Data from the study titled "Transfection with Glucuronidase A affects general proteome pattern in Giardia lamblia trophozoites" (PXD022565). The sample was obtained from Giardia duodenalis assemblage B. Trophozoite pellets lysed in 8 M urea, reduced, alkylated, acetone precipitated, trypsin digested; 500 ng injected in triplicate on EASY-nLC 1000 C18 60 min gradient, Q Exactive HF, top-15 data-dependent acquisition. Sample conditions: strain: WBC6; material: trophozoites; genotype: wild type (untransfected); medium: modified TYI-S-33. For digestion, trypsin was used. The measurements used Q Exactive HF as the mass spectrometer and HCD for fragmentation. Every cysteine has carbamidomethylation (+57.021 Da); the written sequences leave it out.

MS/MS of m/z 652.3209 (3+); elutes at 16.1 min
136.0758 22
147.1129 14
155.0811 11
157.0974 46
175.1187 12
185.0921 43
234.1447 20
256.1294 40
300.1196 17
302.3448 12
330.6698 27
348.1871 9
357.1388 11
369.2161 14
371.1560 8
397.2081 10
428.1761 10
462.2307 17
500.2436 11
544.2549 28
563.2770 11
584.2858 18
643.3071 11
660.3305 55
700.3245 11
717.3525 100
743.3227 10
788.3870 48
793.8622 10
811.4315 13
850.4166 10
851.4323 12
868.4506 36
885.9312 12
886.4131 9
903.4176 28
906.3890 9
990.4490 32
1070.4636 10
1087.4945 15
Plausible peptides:
  SPALKENAGPSDAGPTNNSK - 99%
Modifications: none | Formula: C80H131N25O32 | Calculated monoisotopic mass: 1953.9392 Da | Precursor mass error: +0.9 ppm | Intensity explained: 86% | Cleavages seen: 15 of 19 | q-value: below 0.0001 | Precursor neutral mass: 1953.941 Da | Stretches of unproven order: S1-P2, K5-A8
Ions assigned:
136.0758 22 unassigned
147.1129 14 y1
155.0811 11 int. GP
157.0974 46 a2
175.1187 12 unassigned
185.0921 43 b2
234.1447 20 y2
256.1294 40 b3
300.1196 17 int. PSD
302.3448 12 unassigned
330.6698 27 y6 2+
348.1871 9 y3
357.1388 11 int. GPSD
369.2161 14 b4
371.1560 8 int. PSDA
397.2081 10 unassigned
428.1761 10 int. PSDAG
462.2307 17 y4
500.2436 11 unassigned
544.2549 28 y11 2+
563.2770 11 y5
584.2858 18 b12 2+
643.3071 11 y6-NH3
660.3305 55 y6
700.3245 11 y7-NH3
717.3525 100 y7
743.3227 10 unassigned
788.3870 48 y8
793.8622 10 unassigned
811.4315 13 b8
850.4166 10 y17 2+
851.4323 12 b9-NH3
868.4506 36 b9
885.9312 12 y18 2+
886.4131 9 unassigned
903.4176 28 y9
906.3890 9 unassigned
990.4490 32 y10
1070.4636 10 unassigned
1087.4945 15 y11